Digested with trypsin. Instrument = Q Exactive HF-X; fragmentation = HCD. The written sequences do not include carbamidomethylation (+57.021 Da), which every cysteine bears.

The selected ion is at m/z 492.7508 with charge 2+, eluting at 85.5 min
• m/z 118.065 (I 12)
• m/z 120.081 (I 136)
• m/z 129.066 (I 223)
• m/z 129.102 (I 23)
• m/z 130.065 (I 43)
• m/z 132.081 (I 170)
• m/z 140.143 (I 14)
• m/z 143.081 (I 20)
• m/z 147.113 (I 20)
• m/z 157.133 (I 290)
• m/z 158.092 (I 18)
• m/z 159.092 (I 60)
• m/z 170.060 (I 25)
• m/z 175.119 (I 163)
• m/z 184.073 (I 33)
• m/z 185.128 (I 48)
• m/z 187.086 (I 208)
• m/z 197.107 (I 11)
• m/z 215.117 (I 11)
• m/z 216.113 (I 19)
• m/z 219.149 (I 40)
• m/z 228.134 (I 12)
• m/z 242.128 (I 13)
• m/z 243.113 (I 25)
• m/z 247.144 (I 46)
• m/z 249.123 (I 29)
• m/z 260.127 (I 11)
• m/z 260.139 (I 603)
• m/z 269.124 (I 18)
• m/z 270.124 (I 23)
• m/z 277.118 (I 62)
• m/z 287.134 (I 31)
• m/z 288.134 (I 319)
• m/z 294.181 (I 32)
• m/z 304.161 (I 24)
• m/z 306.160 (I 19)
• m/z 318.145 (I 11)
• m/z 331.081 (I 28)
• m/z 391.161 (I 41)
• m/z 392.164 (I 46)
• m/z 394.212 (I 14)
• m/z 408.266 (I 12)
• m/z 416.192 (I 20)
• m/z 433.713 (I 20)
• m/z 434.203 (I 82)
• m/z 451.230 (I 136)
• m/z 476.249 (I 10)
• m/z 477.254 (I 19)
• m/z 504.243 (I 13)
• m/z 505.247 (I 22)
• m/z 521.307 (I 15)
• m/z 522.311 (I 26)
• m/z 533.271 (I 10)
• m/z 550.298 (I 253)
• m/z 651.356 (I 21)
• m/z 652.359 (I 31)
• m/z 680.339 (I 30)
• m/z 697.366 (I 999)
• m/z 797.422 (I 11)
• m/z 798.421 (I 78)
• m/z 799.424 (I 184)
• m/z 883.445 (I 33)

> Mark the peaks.
F immonium (120.081); y1-NH3 (158.092); W immonium (159.092); y1 (175.119); int. FV-CO (219.149); int. FV (247.144); int. FE-CO (249.123); a2 (260.139); b2-H2O (270.124); int. FE (277.118); y2-NH3 (287.134); b2 (288.134); y2 (304.161); int. FVF (394.212); y6-NH3²⁺ (433.713); y3-NH3 (434.203); y3 (451.230); y4-NH3 (533.271); y4 (550.298); y5-NH3 (680.339); y5 (697.366); y6 (883.445)

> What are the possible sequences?
TWFVFER (0.99)

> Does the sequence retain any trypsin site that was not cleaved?
None.

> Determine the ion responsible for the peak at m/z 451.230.
The identity of the m/z 451.230 peak is y3: the last 3 residues (FER), charge 1+.

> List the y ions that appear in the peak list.
y1, y2, y3, y4, y5 and y6.

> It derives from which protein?
Tetratricopeptide repeat-containing domain (A0A0F7SI76), residues 309 to 315.